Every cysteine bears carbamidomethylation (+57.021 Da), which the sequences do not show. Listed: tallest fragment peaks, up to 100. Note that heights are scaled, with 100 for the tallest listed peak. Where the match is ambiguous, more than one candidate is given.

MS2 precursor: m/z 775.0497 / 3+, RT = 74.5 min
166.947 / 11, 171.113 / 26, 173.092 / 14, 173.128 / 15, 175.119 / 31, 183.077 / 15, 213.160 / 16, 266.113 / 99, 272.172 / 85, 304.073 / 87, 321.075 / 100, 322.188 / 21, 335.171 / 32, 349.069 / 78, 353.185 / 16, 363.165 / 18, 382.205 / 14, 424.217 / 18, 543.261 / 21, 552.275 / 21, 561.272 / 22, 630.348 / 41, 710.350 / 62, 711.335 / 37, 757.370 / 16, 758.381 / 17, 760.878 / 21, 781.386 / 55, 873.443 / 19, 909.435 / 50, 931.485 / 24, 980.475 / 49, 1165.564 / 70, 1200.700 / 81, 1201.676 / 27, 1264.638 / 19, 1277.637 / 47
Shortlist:
1) (pyro)-QGPPPTQPTATVGQAQAGTTEFR [confident, 99%]
Modified residues: cyclisation to pyroglutamate on the N-terminus
Calculated monoisotopic mass: 2322.1240 Da
Mass error: +1.4 ppm
Bond coverage: 12 of 22
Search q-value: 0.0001
From protein: Peptidase M16-like protein (Zn-dependent peptidase) (Rmet_0282, Q1LRQ8)
Protein positions: 55-77
Protein's organism: Cupriavidus metallidurans
Precursor neutral mass: 2322.127 Da
Marked peaks: 173.092 TA internal | 175.119 y1 | 266.113 b3 | 322.188 y2 | 335.171 a4 | 363.165 b4 | 424.217 PPTQ internal | 543.261 b6-18 | 552.275 y4 | 561.272 b6 | 710.350 y6 | 760.878 y15-17(2+) | 781.386 y7 | 873.443 y17-17(2+) | 909.435 y8 | 980.475 y9 | 1165.564 y11 | 1264.638 y12

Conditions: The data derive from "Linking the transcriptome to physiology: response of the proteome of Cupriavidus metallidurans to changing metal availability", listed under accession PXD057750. organism=Cupriavidus metallidurans CH34. Sample details: medium: Tris-buffered mineral salt medium with sodium gluconate. The proteins were cleaved with trypsin. The fragmentation method was HCD, and the measurements were made on Orbitrap Exploris 480.